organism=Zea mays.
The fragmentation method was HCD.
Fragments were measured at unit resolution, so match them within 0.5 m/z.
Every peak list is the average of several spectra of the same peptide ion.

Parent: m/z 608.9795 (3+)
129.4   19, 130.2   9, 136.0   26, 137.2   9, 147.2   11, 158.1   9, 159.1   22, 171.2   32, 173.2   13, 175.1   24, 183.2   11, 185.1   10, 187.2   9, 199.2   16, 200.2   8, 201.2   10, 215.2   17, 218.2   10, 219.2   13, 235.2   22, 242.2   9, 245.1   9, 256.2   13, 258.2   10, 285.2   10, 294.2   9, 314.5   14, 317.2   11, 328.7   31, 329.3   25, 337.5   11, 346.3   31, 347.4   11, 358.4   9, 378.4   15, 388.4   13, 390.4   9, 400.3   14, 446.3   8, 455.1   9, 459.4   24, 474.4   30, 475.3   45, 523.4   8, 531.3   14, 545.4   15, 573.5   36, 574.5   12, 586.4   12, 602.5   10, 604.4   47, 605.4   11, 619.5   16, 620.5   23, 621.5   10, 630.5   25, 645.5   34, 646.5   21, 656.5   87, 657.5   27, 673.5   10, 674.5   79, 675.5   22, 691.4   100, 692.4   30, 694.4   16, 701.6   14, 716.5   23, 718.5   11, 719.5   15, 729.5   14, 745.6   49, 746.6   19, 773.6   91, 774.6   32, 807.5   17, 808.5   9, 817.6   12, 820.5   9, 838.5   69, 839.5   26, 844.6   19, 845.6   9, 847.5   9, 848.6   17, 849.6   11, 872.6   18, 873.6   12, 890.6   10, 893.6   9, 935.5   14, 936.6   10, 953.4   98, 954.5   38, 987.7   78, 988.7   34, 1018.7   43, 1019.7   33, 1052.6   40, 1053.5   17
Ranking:
#1 RGLFVTVVDFSEENGR (prob. 0.99)
Elemental formula: C80H125N23O26 | Calculated monoisotopic mass: 1823.9166 Da | Intensity explained: 51% | Backbone bonds with an ion: 11 of 15 | Residues whose order the peaks leave open: R1-F4, N14-G15
Fragment assignments:
175.1	y1
215.2	y2-17
329.3	y3-17
346.3	y3
474.4	b4
475.3	y4
573.5	b5
574.5	b5 isotope
586.4	y5-18
604.4	y5
605.4	y5 isotope
656.5	b6-18
674.5	b6
675.5	b6 isotope
691.4	y6
692.4	y6 isotope
773.6	b7
774.6	b7 isotope
838.5	y7
839.5	y7 isotope
872.6	b8
873.6	b8 isotope
953.4	y8
954.5	y8 isotope
987.7	b9
988.7	b9 isotope
1052.6	y9
1053.5	y9 isotope